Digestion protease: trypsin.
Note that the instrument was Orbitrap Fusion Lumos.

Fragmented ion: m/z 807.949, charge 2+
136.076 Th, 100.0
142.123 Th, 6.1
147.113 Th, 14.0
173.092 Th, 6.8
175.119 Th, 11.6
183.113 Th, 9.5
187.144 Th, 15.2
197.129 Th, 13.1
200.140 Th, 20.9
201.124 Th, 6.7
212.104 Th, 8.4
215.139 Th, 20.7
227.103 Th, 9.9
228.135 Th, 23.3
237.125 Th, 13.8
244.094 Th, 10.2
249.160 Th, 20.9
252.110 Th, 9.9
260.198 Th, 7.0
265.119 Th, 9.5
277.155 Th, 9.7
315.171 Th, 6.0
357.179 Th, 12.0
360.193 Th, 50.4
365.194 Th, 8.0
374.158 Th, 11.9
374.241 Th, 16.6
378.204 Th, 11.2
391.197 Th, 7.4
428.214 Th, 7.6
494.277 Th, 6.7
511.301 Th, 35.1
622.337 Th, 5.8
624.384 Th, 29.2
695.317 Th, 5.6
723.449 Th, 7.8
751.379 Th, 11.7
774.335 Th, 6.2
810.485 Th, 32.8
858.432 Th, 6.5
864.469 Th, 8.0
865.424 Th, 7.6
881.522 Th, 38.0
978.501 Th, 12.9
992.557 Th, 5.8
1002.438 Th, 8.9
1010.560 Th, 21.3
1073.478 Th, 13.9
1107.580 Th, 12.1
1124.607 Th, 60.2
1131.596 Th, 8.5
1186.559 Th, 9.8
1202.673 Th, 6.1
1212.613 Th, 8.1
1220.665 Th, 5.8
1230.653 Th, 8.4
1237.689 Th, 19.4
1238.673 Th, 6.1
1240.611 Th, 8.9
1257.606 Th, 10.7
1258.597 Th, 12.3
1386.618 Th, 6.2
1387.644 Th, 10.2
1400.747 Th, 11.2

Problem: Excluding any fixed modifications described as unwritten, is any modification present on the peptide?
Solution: No modification to report.

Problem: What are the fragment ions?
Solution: y1 +K = 147.11; y2 +L = 260.20; y3 +N = 374.24; y4 +H = 511.30; y5 +L = 624.38; y6 +V = 723.45; y7 +S = 810.49; y8 +A = 881.52; y9 +E = 1010.56; y10 +N = 1124.61; y11 +L = 1237.69; y12 +Y = 1400.75; b2 +LT = 215.14; b3 +Y = 378.20; y4-NH3 = 494.28; y9-H2O = 992.56; y10-NH3 = 1107.58; y11-NH3 = 1220.67; b2-H2O = 197.13; b3-H2O = 360.19; a2 = 187.14; internal-LN-CO = 200.14; internal-LN = 228.14; internal-TY-CO = 237.13; internal-NE = 244.09; internal-YL-CO = 249.16; internal-HN = 252.11; internal-TY = 265.12; internal-YL = 277.16; internal-LNE = 357.18; internal-LHN = 365.19; internal-YLN = 391.20; internal-LNEA = 428.21; immonium Y = 136.08

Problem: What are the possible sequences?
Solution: LTYLNEASVLHNLK 99%

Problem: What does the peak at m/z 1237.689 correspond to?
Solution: It is y11 at m/z 1237.689: the last 11 residues (LNEASVLHNLK), charge 1+.

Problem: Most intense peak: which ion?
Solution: It is immonium Y at m/z 136.076: the immonium ion of tyrosine.